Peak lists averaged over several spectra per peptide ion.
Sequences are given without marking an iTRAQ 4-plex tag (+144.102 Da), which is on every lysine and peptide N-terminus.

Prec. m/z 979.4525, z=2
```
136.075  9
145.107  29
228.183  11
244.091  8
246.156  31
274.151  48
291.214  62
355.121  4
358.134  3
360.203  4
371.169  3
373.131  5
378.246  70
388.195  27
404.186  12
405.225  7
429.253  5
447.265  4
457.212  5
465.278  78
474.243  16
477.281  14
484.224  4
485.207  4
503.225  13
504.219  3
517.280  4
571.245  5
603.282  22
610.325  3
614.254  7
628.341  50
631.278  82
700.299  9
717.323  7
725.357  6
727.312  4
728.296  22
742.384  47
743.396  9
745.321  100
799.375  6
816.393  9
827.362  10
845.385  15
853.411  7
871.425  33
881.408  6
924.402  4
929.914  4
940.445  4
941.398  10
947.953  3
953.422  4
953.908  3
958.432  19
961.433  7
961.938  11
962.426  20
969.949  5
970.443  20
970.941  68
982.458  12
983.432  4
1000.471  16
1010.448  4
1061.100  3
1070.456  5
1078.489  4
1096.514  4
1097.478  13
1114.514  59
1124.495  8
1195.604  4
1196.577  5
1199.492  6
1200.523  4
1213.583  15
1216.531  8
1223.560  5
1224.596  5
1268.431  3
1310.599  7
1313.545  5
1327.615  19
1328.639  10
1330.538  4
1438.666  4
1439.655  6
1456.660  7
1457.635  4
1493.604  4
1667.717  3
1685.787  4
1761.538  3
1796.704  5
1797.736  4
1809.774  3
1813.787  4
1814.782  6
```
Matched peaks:
291.21: y1
378.25: y2
465.28: y3
628.34: y4
742.38: y5
871.43: y6
1000.47: y7
1114.51: y8
1213.58: y9
1327.62: y10
1456.66: y11
274.15: b1
388.20: b2
631.28: b4
745.32: b5
958.43: b7
447.27: y3-H2O
610.33: y4-H2O
725.36: y5-NH3
853.41: y6-H2O
982.46: y7-H2O
983.43: y7-NH3
1097.48: y8-NH3
1310.60: y10-NH3
1438.67: y11-H2O
371.17: b2-NH3
484.22: b3-H2O
485.21: b3-NH3
614.25: b4-NH3
727.31: b5-H2O
728.30: b5-NH3
827.36: b6-NH3
941.40: b7-NH3
1070.46: b8-NH3
1199.49: b9-NH3
1313.55: b10-NH3
246.16: a1
360.20: a2
474.24: a3
603.28: a4
717.32: a5
970.44: precursor-H2O 2+
970.94: precursor-NH3 2+
244.09: int. NE
355.12: int. NEE-H2O
358.13: int. NNE
373.13: int. NEE
136.08: imm(Y)
145.11: whole tag
743.40: y5 isotope
1328.64: y10 isotope
1439.66: y11-H2O isotope
Assignment: ENNENVNEENYSSK, 0.99
Modified residues: only the fixed ones | Molecular formula: C74[13C]6H124N22[15N]2O33 | Calculated monoisotopic mass: 1956.8905 Da | Explained intensity: 79% | Bonds covered: 13 of 13

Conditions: The sample derives from Plasmodium falciparum. Frag. method: HCD.